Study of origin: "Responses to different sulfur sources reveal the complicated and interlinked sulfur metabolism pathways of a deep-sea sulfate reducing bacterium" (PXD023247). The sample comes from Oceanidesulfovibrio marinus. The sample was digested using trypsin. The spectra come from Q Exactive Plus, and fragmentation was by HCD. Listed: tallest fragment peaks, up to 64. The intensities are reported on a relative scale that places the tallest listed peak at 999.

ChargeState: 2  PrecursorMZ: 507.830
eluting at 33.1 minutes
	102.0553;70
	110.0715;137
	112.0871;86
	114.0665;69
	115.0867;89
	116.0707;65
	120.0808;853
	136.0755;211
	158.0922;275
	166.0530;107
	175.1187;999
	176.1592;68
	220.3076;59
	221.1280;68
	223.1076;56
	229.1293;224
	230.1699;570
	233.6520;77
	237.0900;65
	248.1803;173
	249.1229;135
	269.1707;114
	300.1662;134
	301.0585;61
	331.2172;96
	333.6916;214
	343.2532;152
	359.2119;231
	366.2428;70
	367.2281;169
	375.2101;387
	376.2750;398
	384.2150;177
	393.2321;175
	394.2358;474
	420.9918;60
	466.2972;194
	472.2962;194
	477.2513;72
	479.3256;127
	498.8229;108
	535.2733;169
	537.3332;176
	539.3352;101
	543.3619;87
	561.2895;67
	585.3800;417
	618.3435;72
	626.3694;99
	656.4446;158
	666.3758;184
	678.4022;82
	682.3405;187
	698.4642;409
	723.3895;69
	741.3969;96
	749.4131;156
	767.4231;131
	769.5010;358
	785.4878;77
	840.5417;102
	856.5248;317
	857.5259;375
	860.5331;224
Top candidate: (+229.16)-EIIIAAR
Confidence: leaning
Close rivals: (+229.16)-EILLAAR (doubtful)
Neutral mass: 1013.645 Da
Ions assigned (first sequence): 175.1187: y1, 543.3619: y5, 656.4446: y6, 359.2119: b1, 472.2962: b2, 585.3800: b3, 698.4642: b4, 769.5010: b5, 840.5417: b6, 158.0922: y1-17, 229.1293: y2-17, 300.1662: y3-17, 331.2172: a1, 498.8229: parent-18^2, 102.0553: E immonium, 112.0871: R-17 immonium, 230.1699: whole tag